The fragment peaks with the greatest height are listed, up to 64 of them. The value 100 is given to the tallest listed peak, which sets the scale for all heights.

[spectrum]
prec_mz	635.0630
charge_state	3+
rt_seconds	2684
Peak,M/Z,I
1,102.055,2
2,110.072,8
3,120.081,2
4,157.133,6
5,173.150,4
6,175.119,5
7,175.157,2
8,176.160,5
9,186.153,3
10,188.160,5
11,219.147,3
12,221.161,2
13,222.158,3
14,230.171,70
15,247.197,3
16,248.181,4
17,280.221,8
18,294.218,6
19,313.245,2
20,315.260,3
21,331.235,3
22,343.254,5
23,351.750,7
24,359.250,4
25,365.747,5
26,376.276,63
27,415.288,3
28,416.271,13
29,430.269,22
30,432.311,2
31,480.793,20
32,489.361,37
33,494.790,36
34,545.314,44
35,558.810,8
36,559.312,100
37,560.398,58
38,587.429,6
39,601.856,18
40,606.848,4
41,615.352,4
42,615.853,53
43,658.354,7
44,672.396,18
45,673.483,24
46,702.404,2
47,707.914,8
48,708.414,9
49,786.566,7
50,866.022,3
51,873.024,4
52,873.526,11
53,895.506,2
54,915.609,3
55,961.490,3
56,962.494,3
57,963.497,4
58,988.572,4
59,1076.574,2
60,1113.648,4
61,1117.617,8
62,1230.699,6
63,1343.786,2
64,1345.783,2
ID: [TMT6plex]-K[TMT6plex]E[Methyl]EEELIALK[TMT6plex]
How sure: 0.80
Close rivals: [TMT6plex]-K[TMT6plex]EE[Methyl]EELIALK[TMT6plex] (prob. 0.05)
The site of the modification is ambiguous.
Observed mass: 1902.167 Da
Peak annotations (first sequence): 102.055 immonium E, 230.171 intact tag, 294.218 b1++, 359.250 y1-NH3, 365.747 b2++, 376.276 y1, 430.269 b3++, 489.361 y2, 494.790 b4++, 559.312 b5++, 560.398 y3, 587.429 b1, 606.848 b6-H2O++, 615.853 b6++, 672.396 b7++, 673.483 y4, 707.914 b8++, 708.414 b8++ 13C, 786.566 y5, 915.609 y6, 988.572 b4, 1117.617 b5, 1230.699 b6, 1343.786 b7

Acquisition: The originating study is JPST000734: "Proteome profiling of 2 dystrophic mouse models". Sample species: Mus musculus. Sample details: strain: C57BL/6 background; material: tibialis anterior muscle; health: mixed: healthy and Duchenne muscular dystrophy models; time: 80 weeks of age; multiplexed genotypes: wild type, mdx, mdx52 (3 mice each); fraction: IEF fraction 72. The peptides come from proteins digested with trypsin. Fragment spectra were generated by HCD and measured on Q Exactive.